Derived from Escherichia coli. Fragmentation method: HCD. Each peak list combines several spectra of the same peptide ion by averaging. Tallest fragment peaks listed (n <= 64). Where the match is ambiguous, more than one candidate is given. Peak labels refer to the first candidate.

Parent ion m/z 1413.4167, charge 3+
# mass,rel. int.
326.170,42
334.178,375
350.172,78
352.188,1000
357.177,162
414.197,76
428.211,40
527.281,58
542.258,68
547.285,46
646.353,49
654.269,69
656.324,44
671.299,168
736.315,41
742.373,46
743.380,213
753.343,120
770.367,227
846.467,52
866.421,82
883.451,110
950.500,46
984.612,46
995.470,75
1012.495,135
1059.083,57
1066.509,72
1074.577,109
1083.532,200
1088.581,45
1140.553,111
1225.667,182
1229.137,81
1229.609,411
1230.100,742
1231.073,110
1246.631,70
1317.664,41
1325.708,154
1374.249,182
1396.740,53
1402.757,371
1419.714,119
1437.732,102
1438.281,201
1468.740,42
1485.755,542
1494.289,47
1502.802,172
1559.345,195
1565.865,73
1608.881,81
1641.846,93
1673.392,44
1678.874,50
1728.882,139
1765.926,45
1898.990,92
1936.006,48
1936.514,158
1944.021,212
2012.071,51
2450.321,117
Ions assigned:
m/z 1325.708: y13
m/z 1396.740: y14
m/z 1678.874: y18
m/z 1936.006: y20
m/z 1936.514: y39²⁺
Putative peptide: E(-18.01)VRIVIDSGVDSGRPIGVVPFQWAGPGAAPEDIGGIVAADLR [60%]